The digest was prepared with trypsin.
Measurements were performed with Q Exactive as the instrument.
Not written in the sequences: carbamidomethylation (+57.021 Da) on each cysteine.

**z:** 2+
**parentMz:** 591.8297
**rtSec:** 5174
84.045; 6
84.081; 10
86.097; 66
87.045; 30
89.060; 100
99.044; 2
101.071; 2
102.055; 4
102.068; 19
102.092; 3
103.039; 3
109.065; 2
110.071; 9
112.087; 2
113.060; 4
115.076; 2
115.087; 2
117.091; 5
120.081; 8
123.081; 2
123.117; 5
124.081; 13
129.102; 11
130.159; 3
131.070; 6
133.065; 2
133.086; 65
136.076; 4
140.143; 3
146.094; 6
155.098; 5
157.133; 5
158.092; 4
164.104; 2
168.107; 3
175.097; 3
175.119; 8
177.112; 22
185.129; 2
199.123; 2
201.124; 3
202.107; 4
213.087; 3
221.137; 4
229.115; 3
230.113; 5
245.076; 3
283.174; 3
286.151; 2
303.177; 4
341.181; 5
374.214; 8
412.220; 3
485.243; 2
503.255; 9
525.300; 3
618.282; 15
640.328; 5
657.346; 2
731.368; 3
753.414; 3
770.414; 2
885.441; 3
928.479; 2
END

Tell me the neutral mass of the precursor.
1181.645 Da, where the mass equals 2 times (m/z − 1.00728).

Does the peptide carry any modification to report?
No modifications to list.

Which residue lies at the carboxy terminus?
Arginine, symbol R.

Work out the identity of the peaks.
- y1, 175.119
- y3, 485.243
- y5, 657.346
- y6, 770.414
- y7, 885.441
- b2, 185.129
- y1-NH3, 158.092
- a2, 157.133
- immonium L/I, 86.097
- immonium R-NH3, 112.087
- immonium F, 120.081
- immonium Y, 136.076

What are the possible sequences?
ALIDLATYFR, firm